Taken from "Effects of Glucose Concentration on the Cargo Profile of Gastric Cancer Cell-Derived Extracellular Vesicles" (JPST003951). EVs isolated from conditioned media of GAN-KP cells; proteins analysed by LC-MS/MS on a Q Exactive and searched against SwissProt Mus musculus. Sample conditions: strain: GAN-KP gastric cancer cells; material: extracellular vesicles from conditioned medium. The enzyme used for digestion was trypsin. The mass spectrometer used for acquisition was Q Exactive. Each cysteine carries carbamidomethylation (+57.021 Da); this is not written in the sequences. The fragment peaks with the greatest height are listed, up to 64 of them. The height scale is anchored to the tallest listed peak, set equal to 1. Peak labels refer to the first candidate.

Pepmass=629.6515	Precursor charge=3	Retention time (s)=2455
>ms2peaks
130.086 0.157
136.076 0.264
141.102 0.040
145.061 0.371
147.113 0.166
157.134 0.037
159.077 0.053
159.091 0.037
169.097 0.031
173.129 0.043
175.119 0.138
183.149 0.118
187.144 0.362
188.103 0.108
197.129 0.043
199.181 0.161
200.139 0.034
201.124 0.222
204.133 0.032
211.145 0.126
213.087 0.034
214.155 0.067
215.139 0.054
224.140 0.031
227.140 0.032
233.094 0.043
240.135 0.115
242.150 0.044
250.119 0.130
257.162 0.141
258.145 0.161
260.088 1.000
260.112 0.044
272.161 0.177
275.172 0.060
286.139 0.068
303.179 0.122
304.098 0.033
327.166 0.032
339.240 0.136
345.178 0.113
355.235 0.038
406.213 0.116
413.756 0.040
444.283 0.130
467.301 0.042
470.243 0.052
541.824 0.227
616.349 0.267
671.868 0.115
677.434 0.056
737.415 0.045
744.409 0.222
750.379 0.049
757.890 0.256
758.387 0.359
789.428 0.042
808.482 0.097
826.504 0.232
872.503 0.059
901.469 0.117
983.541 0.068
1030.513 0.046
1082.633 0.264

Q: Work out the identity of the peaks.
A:
147.113 y1
275.172 y2
406.213 y3
616.349 y5
744.409 y7
872.503 y8
1082.633 y10
541.824 y10 2+
671.868 y12 2+
757.890 y14 2+
145.061 b2
260.088 b3
130.086 y1-NH3
257.162 y2-H2O
258.145 y2-NH3
141.102 internal AP-CO
169.097 internal AP
183.149 internal PL-CO
211.145 internal PL
286.139 internal GDL
304.098 internal GDM
339.240 internal PLK
467.301 internal PLKGA
470.243 internal PLMQ
758.387 y14 2+ isotope

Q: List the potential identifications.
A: SGDLGDMEPLKGAPLMQK - 99%

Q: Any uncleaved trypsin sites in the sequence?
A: The sequence shows 1: after K11.

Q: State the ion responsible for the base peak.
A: m/z 260.088 represents b3, namely the first 3 residues (SGD), charge 1+.

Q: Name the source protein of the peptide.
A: Catenin delta-1 (Ctnnd1, P30999), residues 920 to 937.